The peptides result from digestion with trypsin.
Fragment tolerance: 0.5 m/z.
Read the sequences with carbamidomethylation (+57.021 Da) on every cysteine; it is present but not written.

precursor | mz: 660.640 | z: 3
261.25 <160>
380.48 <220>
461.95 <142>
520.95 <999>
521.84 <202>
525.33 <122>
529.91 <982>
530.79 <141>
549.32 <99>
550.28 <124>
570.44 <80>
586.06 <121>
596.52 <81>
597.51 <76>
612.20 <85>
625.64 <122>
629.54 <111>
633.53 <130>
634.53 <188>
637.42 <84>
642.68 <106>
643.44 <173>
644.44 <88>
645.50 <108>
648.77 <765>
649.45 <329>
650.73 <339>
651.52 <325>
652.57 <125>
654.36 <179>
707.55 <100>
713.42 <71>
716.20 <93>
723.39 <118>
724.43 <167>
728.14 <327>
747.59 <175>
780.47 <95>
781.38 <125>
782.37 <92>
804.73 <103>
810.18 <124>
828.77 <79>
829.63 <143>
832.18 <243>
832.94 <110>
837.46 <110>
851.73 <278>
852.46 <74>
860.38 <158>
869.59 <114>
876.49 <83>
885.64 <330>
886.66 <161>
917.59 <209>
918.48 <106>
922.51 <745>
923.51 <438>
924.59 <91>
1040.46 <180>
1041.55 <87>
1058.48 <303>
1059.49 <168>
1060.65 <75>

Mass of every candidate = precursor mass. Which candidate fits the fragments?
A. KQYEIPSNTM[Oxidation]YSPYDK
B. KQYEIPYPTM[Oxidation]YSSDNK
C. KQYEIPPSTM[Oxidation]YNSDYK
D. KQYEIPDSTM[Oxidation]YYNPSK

Select B (KQYEIPYPTM[Oxidation]YSSDNK).

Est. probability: 0.99
Ions assigned: 261.25 (y2); 380.48 (b6(2+)); 461.95 (b7(2+)); 529.91 (y9(2+)); 549.32 (b4); 550.28 (y5); 634.53 (b10(2+)); 713.42 (y6); 716.20 (b11(2+) or y12(2+)); 860.38 (y7); 917.59 (b15(2+) or y15-18(2+)); 922.51 (b7); 923.51 (b7 iso1); 1058.48 (y9); 1059.49 (y9 iso1)